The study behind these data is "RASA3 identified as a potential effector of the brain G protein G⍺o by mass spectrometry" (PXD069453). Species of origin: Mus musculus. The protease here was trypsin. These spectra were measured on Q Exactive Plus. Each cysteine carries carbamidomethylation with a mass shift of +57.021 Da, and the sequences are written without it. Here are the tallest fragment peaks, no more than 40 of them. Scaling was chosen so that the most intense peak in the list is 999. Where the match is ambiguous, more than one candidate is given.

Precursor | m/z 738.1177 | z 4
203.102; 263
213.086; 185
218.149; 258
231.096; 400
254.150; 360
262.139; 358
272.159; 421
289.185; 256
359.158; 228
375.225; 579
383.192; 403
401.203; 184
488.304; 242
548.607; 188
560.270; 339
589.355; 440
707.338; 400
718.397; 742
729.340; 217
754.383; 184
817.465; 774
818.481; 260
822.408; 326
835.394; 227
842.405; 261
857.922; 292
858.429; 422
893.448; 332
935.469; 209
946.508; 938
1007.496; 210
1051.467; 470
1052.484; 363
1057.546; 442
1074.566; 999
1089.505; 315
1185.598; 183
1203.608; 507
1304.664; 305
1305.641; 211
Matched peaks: 218.149 -> y2 +AK | 289.185 -> y3 +A | 822.408 -> y14 2+ | 548.607 -> y14 3+ | 857.922 -> y15 2+ +A | 893.448 -> y16 2+ +A | 1007.496 -> y18 2+ +DL | 560.270 -> b4 | 707.338 -> b5 +F | 835.394 -> b6 +Q | 1051.467 -> b8 +TD | 272.159 -> y3-NH3 | 401.203 -> TDLA internal | 858.429 -> y15 2+ iso1
Top hit: [Delta:H(2)C(2)]-KFEEFQTDLAAHEERVNEVSQFAAK (0.35)
Precursor neutral mass: 2948.442 Da